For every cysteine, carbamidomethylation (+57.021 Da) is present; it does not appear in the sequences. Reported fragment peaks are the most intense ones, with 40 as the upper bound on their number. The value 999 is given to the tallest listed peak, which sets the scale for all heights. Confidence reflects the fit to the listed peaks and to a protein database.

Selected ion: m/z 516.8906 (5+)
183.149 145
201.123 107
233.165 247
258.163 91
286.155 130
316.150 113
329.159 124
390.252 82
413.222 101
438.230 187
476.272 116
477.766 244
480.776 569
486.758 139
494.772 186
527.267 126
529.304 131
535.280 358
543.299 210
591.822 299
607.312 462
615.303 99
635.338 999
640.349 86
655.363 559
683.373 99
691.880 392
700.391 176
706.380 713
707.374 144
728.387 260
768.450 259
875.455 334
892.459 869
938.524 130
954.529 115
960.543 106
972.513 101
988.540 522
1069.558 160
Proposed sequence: FLCALGRGIPILSLDWLHQSRK
Confidence: 99%
Molecular formula: C118H190N34O29S
Calculated monoisotopic mass: 2579.4159 Da
Explained intensity: 53%
Bonds covered: 10 of 21
From protein: Mediator of DNA damage checkpoint protein 1 (MDC1, Q14676)
Species: Homo sapiens
Precursor neutral mass: 2579.417 Da
Assigned peaks: [(655.363, "y5"), (768.450, "y6"), (954.529, "y7"), (477.766, "y7 2+"), (1069.558, "y8"), (535.280, "y8 2+"), (591.822, "y9 2+"), (635.338, "y10 2+"), (691.880, "y11 2+"), (875.455, "b8"), (438.230, "b8 2+"), (988.540, "b9"), (494.772, "b9 2+"), (543.299, "b10 2+"), (683.373, "y11-NH3 2+"), (233.165, "a2"), (960.543, "a9"), (201.123, "internal-LS"), (316.150, "internal-SLD")]

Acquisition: The sample is from Homo sapiens. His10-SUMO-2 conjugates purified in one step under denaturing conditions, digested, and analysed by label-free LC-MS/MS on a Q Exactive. Experimental condition: strain: U2OS; treatment: untreated; time: 0 h; extract: His10-SUMO-2 conjugate purification (denaturing). enzyme=trypsin. Fragmentation was done with HCD.